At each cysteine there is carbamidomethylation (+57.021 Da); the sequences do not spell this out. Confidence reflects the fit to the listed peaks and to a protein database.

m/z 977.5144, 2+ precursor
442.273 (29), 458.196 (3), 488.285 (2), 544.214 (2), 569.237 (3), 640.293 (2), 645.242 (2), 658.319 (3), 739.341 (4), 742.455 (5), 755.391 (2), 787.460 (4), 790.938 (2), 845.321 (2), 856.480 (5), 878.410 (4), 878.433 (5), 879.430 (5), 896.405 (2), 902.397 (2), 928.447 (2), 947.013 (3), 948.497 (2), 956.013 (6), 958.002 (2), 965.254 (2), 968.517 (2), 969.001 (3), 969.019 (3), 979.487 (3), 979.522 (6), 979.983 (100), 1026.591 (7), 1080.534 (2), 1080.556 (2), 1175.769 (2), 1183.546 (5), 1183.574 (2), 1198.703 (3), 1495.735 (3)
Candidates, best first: {"EPMQTGIK(+43.01)AVDSLVPIGR": "40%"}
Explained peaks:
442.273 → y4
569.237 → b5-18
739.341 → b7-18
856.480 → y8
928.447 → b8
968.517 → parent-18^2
969.019 → parent-17^2
1026.591 → y10
1080.556 → b10-18
1495.735 → b14-17

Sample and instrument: Sample conditions: organism: Macaca fascicularis; material: sperm. Proteolytic enzyme: trypsin. Instrument for these spectra: timsTOF Pro.